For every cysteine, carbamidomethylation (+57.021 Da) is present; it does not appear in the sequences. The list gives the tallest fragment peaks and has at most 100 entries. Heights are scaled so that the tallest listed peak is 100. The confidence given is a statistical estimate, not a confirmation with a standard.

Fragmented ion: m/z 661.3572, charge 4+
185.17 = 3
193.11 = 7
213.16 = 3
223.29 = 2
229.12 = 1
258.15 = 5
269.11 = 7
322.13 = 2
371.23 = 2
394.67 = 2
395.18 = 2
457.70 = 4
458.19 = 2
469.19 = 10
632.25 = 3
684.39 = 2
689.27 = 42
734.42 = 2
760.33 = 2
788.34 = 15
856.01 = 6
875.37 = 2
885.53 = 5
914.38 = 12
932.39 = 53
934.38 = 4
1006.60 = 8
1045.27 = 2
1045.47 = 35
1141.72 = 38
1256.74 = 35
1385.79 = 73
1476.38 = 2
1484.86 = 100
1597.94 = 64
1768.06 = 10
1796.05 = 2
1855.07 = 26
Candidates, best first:
1. HMAEYGVSGLLVEDGGKLAGIITRR (very strong)
Share of listed intensity explained: 94% | Protein: Inosine-5'-monophosphate dehydrogenase (guaB, A0A060HU17) | Species: Nitrososphaera viennensis | Observed mass: 2641.400 Da
Annotation: 1141.72 = y11, 1256.74 = y12, 1385.79 = y13, 1484.86 = y14, 1597.94 = y15, 856.01 = y16++, 1768.06 = y17, 1855.07 = y18, 269.11 = b2, 469.19 = b4, 632.25 = b5, 689.27 = b6, 788.34 = b7, 394.67 = b7++, 875.37 = b8, 932.39 = b9, 1045.47 = b10, 684.39 = y13-H2O++, 734.42 = y14-NH3++, 322.13 = b3-H2O, 914.38 = b9-H2O, 457.70 = b9-H2O++, 185.17 = LV-CO internal, 213.16 = LV internal, 229.12 = VE internal, 258.15 = SGL internal, 371.23 = SGLL internal

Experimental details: Species of origin: Nitrososphaera viennensis EN76. Conditions of this sample: strain: EN76; material: cells; treatment: copper limitation (TETA chelator); time: 13 days; extract: TRIzol protein extract. The proteins underwent trypsin digestion. Measured on Q Exactive Plus. Where isotope peaks gave a fragment's charge, it was converted to its singly charged m/z.